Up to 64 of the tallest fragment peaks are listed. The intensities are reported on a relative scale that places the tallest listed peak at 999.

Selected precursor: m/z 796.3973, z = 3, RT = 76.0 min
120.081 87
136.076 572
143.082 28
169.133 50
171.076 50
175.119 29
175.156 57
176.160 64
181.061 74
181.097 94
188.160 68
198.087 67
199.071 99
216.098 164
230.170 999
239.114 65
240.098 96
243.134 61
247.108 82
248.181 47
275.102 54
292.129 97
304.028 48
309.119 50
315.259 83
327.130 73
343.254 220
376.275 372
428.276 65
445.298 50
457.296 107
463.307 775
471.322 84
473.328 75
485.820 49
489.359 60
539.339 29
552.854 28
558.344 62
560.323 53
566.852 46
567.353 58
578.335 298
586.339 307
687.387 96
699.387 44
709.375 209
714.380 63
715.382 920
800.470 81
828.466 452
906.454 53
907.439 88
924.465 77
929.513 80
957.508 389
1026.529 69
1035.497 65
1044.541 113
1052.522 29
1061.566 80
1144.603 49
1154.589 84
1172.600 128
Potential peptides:
1) [TMT6plex]-INEELESQYQQSMDSK[TMT6plex]	99%
Theoretical neutral mass: 2386.1728 Da; Mass error: -1.1 ppm; Bonds covered: 14 of 15; Measured neutral mass: 2386.170 Da
Identified fragments: 376.275 [y1] | 463.307 [y2] | 578.335 [y3] | 709.375 [y4] | 924.465 [y6] | 1052.522 [y7] | 343.254 [b1] | 457.296 [b2] | 586.339 [b3] | 715.382 [b4] | 828.466 [b5] | 957.508 [b6] | 1044.541 [b7] | 1172.600 [b8] | 445.298 [y2-H2O] | 560.323 [y3-H2O] | 906.454 [y6-H2O] | 907.439 [y6-NH3] | 1035.497 [y7-NH3] | 1026.529 [b7-H2O] | 1154.589 [b8-H2O] | 315.259 [a1] | 558.344 [a3] | 687.387 [a4] | 800.470 [a5] | 929.513 [a6] | 1144.603 [a8] | 198.087 [int. SQ-H2O] | 216.098 [int. SQ] | 243.134 [int. EL] | 292.129 [int. QY] | 136.076 [Y immonium] | 230.170 [whole tag]

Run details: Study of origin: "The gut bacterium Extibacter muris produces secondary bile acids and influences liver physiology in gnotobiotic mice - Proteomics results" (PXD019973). The sample originates from Mus musculus. Mice were colonized from birth with the minimal microbiota Oligo-MM with or without Extibacter muris and fed a low-fat or high-fat diet for eight weeks. Liver proteomes were measured by TMT-labelled untargeted proteomics to assess the effect of E. muris colonization. Experimental condition: material: liver. The protease used was trypsin. Run on Q Exactive HF.